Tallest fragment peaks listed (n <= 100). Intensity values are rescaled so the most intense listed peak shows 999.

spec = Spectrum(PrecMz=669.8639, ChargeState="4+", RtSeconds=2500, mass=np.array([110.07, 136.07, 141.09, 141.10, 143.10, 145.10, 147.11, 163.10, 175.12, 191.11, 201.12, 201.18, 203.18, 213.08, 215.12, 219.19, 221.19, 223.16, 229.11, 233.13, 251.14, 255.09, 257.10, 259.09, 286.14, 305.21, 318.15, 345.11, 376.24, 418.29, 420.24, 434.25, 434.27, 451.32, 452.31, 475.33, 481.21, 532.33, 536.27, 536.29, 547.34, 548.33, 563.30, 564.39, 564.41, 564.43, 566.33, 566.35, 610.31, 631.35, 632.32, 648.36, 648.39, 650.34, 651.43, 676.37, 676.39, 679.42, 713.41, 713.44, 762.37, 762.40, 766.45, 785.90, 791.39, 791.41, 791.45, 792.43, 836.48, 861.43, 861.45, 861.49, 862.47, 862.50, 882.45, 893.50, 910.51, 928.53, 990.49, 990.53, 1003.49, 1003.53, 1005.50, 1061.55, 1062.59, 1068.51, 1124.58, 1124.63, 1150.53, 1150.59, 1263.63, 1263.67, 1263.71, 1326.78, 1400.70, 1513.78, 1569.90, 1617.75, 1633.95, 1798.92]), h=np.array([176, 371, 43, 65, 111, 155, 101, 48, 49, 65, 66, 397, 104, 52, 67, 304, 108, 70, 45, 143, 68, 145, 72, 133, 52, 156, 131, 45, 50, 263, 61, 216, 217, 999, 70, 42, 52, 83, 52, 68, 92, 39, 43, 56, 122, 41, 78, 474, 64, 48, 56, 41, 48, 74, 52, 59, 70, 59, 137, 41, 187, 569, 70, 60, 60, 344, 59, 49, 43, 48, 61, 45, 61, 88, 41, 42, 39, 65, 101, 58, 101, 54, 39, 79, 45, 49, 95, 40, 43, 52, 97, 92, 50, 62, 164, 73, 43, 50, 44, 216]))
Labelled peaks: y(1) = 451.32 | y(2) = 564.41 | y(3) = 651.43 | b(1) = 434.25 | b(2) = 547.34 | b(3) = 676.37 | b(4) = 791.41 | b(6) = 1003.49 | b(8) = 1263.63 | b(9) = 1400.70 | b(10) = 1513.78 | b(11)(2+) = 785.90 | b(13) = 1798.92 | a(3) = 648.39 | internal GID = 286.14 | intact tag = 305.21
Assignment: [iTRAQ8plex]-EIEDPDFIHIGIDINSIK[iTRAQ8plex] (confidence 99%)
Monoisotopic mass: 2675.4632 Da
Precursor error: -13.7 ppm
Bond coverage: 13 of 17
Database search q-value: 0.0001
Source protein: Legume lectin domain-containing protein (Ahy_B07g086330, A0A444Y9I6)
Residues: 134-151
Protein's organism: Arachis hypogaea
Neutral mass: 2675.426 Da
Residues whose order the peaks leave open: P5-D6, F7-I8, I12-D13, I14-N15

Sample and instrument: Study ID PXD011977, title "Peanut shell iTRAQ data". The sample was sourced from Arachis hypogaea. Sample conditions: run type: fraction series; material: shell; extract: high-pH reversed-phase peptide fraction; itraq channels: mixed treatment conditions. Protein cleavage by trypsin. Instrument for these spectra: TripleTOF 5600.